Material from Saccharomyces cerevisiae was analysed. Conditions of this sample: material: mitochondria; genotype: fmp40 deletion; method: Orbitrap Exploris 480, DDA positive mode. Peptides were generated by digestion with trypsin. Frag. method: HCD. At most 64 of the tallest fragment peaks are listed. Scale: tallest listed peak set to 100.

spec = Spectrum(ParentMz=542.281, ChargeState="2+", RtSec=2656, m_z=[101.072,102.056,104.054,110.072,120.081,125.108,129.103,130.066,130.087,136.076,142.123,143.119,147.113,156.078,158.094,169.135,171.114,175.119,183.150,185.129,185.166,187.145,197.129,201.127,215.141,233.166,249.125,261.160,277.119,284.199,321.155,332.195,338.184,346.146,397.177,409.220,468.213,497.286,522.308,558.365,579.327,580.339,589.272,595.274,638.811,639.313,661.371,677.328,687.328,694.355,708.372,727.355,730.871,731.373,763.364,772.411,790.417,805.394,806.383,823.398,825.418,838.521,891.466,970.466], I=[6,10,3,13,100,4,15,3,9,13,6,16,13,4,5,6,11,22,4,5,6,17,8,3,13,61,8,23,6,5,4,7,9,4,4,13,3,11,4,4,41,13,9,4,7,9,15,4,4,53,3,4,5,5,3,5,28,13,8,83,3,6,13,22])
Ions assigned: y1 +R at 175.119, y2 +Y at 338.184, y3 +A at 409.220, y4 +L at 522.308, y5 +G at 579.327, y6 +N[Deamidated] at 694.355, y7 +E at 823.398, y8 +F at 970.466, b2 +LF at 261.160, y1-NH3 at 158.094, y2-NH3 at 321.155, y6-NH3 at 677.328, y7-H2O at 805.394, a2 at 233.166, GL-CO internal at 143.119, GL internal at 171.114, LA internal at 185.129, FE-CO internal at 249.125, FE internal at 277.119, imm(E) at 102.056, imm(F) at 120.081, imm(Y) at 136.076
Peptide call: LFEN[Deamidated]GLAYR (99%)
Chemical formula: C50H74N12O15 | Theoretical neutral mass: 1082.5397 Da | Intensity explained: 62% | From protein: Leucine--tRNA ligase, mitochondrial (NAM2, P11325) | Protein positions: 157-165 | Neutral mass: 1082.547 Da | Residues whose order the peaks leave open: none